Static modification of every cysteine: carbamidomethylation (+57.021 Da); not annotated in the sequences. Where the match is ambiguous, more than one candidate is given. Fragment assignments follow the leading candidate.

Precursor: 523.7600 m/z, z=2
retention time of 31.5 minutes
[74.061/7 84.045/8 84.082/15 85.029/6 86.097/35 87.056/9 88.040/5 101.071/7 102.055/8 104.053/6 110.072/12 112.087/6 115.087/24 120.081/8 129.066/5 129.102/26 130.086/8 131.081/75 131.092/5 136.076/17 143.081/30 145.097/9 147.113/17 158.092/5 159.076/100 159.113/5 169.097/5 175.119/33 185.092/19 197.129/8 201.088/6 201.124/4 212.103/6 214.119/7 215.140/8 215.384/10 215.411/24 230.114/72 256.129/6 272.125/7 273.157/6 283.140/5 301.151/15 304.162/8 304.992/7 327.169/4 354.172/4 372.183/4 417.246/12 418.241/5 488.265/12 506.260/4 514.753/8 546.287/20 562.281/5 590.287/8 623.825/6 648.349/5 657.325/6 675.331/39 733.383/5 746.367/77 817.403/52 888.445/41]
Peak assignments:
y1 +R 175.119
y2 +E 304.162
y3 +L 417.246
y4 +E 546.287
y5 +E 675.331
y6 +A 746.367
y7 +A 817.403
y8 +A 888.445
b2 +SA 159.076
b3 +A 230.114
b4 +A 301.151
y1-17 158.092
y5-18 657.325
b3-18 212.103
b4-18 283.140
a2 131.081
a4 273.157
precursor-18^2 514.753
int(AA-28) 115.087
int(AA) 143.081
int(AE) 201.088
int(AAA) 214.119
int(AAE) 272.125
imm. E-18 84.045
imm. L/I 86.097
imm. E 102.055
imm. R-17 112.087
Top hit: SAAAAEELER (confident)
Mods: none | Calculated mass: 1045.5040 Da | Mass error: +1.4 ppm | Matched intensity: 69% | Backbone bonds with an ion: 8 of 9 | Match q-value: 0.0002 | Order taken from the database: S1-A2

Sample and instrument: Enzyme used for proteolysis: trypsin. Instrument: Q Exactive HF-X; fragmentation: HCD.